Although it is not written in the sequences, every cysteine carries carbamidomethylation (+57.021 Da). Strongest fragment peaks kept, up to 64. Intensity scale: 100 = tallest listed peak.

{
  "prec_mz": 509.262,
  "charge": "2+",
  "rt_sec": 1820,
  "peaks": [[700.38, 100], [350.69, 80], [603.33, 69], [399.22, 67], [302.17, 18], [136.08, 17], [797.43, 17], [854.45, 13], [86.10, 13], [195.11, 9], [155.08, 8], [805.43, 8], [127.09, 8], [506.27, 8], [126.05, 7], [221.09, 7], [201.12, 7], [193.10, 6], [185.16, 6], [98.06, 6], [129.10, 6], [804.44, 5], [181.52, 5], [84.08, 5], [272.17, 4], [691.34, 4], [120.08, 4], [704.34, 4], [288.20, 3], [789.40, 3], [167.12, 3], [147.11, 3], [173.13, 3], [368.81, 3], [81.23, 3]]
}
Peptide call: YGPPPAYPR, confident
Elemental formula: C49H68N12O12
Matched intensity: 82%
Bond coverage: 6 of 8
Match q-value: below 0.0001
Protein's organism: Toxoplasma gondii
Neutral mass: 1016.509 Da
Assigned peaks: internal GP-CO (127.09), immonium Y (136.08), internal GP (155.08), internal PP-CO (167.12), a2 (193.10), internal PP (195.11), b2 (221.09), y2 (272.17), y5^2 (302.17), y6^2 (350.69), y7^2 (399.22), y4 (506.27), y5 (603.33), y6 (700.38), y7 (797.43), y8 (854.45)

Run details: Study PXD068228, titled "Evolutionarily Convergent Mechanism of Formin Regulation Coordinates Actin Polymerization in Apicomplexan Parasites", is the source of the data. Sample from Toxoplasma gondii ME49. The sample: strain: ME49; extract: in-gel tryptic digest. Proteolytic enzyme: trypsin. Acquisition instrument: Orbitrap Eclipse.